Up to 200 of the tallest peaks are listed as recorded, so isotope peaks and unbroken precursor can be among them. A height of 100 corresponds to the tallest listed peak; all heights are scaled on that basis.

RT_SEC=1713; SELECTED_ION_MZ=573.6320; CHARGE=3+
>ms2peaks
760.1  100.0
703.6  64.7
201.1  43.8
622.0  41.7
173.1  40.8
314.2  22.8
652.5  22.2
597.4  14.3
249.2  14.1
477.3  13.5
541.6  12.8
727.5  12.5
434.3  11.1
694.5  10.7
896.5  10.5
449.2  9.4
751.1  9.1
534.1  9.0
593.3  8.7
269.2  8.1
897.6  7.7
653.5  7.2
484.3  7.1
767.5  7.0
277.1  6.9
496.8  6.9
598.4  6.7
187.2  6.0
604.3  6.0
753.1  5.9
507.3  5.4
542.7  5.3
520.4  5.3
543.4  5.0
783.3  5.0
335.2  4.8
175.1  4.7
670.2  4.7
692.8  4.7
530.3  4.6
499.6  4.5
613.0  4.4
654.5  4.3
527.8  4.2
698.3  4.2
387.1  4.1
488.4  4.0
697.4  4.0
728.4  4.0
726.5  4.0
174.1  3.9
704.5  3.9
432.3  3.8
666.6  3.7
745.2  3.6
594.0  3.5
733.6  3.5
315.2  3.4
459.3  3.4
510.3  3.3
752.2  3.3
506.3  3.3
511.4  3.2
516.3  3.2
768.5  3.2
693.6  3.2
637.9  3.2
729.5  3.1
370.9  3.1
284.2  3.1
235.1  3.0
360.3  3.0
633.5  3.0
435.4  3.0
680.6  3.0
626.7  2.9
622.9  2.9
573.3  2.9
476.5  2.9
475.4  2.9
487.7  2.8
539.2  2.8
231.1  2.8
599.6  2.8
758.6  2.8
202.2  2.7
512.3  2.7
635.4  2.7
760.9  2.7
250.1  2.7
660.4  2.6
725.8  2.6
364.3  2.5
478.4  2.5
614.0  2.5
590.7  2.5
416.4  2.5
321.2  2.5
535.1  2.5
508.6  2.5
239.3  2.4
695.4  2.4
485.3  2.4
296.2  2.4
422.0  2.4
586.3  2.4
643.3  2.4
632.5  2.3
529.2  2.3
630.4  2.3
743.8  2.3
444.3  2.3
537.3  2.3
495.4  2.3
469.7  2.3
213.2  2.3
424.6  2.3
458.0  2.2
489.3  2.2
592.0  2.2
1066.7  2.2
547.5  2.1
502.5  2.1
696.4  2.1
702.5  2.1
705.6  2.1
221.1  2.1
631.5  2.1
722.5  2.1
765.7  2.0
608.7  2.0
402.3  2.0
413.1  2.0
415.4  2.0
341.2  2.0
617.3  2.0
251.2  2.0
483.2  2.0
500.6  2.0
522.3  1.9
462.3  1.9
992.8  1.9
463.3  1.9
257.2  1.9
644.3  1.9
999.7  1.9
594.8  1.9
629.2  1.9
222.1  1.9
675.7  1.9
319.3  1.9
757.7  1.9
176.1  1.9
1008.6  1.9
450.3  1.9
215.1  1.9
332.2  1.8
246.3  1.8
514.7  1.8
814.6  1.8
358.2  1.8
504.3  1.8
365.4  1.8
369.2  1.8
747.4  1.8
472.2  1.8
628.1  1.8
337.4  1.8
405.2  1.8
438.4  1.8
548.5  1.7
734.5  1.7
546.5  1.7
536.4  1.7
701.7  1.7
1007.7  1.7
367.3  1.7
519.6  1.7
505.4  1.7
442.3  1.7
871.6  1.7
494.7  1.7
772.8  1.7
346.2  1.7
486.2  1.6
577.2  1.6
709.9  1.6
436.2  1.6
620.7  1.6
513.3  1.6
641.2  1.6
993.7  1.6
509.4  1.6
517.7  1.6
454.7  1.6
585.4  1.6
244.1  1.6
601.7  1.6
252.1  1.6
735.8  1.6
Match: TVIYGSTNRPSGVPDR 0.99
Formula: C73H119N23O25
Calculated monoisotopic mass: 1717.8747 Da
Matched intensity: 41%
Cleavages seen: 7 of 15
Precursor neutral mass: 1717.874 Da
Annotated peaks: 173.1 = a2; 175.1 = y1; 201.1 = b2; 314.2 = b3; 387.1 = y3; 449.2 = a4; 477.3 = b4; 478.4 = b4 M+1; 534.1 = b5 or y15-H2O+++; 593.3 = y11++ or a6; 622.0 = y12++; 630.4 = y6; 694.5 = y13-H2O++ or a7; 703.6 = y13++; 727.5 = y7; 728.4 = y7 M+1; 751.1 = y14-H2O++; 760.1 = y14++

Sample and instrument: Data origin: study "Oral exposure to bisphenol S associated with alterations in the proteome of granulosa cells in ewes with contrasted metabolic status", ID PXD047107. Source species: Ovis aries. Sample conditions: strain: Ile-de-France; material: granulosa cells from preovulatory follicles; fraction: gel band 3. For digestion, trypsin was used. MS/MS acquired on LTQ Orbitrap Velos. MS2 resolution: low (0.5 m/z tolerance).